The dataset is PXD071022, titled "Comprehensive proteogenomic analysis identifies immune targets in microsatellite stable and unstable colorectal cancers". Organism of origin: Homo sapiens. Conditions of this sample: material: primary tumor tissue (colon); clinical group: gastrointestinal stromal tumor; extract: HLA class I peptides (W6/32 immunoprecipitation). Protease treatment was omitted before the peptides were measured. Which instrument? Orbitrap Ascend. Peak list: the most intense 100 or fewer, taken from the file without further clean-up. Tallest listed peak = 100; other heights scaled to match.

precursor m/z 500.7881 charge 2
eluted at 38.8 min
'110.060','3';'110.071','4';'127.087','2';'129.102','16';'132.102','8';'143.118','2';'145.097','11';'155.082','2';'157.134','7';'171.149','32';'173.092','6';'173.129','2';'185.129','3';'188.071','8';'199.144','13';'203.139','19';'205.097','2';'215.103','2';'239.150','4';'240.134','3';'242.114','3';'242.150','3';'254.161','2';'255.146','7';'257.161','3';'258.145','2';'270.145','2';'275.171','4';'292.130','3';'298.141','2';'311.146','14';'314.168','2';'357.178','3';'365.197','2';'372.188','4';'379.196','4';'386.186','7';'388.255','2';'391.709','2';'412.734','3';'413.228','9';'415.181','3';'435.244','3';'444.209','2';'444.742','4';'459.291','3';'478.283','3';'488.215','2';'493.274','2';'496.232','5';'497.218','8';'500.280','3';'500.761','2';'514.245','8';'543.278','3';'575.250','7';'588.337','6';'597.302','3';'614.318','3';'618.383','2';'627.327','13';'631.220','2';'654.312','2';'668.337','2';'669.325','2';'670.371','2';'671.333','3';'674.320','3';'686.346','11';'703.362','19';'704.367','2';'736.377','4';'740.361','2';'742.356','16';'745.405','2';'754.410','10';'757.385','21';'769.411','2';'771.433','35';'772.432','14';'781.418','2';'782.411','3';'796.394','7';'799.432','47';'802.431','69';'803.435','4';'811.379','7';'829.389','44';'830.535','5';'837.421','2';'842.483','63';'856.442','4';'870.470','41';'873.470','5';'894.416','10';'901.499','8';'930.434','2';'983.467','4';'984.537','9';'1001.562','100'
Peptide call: VVVDEAIQK
Probability: 99%
Next best: none
Modified residues: none | Elemental formula: C44H77N11O15 | Calculated monoisotopic mass: 999.5601 Da | Share of listed intensity explained: 20% | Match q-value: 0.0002 | Source protein: Cysteine sulfinic acid decarboxylase (CSAD, Q9Y600) | Species: Homo sapiens | Order not fixed by the main ion series: Q8-K9
Peak assignments: 802.431: y7 | 171.149: a2 | 703.362: y6 | 129.102: y1-H2O | 199.144: b2 | 901.499: y8 | 588.337: y5 | 275.171: y2 | 803.435: y7 isotope | 257.161: y2-H2O | 459.291: y4 | 258.145: y2-NH3 | 388.255: y3 | 704.367: y6 isotope
Probably co-isolated: ATSDIQMVH, charge 2, m/z 501.24; its peaks: 173.092: b2 | 255.146: y2 | 386.186: y3 | 514.245: y4 | 627.327: y5 | 742.356: y6 | 829.389: y7 | 930.434: y8